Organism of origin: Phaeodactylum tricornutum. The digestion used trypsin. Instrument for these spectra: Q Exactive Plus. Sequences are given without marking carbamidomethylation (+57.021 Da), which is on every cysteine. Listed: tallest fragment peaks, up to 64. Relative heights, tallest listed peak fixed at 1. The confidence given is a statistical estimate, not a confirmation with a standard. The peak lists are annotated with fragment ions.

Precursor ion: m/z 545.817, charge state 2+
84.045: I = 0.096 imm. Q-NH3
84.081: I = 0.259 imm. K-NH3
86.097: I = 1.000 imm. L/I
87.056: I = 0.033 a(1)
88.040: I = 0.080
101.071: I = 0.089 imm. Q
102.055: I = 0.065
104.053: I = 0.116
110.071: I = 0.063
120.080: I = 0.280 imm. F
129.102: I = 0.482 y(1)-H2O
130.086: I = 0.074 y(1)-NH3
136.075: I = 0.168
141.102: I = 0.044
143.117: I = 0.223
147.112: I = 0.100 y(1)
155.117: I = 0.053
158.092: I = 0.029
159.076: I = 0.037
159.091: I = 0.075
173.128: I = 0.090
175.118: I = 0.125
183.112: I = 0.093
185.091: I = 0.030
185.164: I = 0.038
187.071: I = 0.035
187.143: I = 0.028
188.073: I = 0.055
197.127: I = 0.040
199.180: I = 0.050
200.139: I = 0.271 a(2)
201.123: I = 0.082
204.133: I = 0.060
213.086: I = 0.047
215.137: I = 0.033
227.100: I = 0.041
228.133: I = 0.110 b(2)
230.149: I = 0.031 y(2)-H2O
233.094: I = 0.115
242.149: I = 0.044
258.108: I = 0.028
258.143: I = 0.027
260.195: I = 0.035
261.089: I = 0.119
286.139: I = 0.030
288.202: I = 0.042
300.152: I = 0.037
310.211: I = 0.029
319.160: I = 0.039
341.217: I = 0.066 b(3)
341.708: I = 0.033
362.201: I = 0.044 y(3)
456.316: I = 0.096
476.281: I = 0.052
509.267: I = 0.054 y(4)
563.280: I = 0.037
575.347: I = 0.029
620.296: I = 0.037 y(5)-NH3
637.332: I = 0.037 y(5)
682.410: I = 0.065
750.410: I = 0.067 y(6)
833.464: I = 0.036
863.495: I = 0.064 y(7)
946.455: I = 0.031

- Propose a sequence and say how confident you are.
  NLLIQFNTK, probability 0.99

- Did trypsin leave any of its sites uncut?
  No missed cleavages.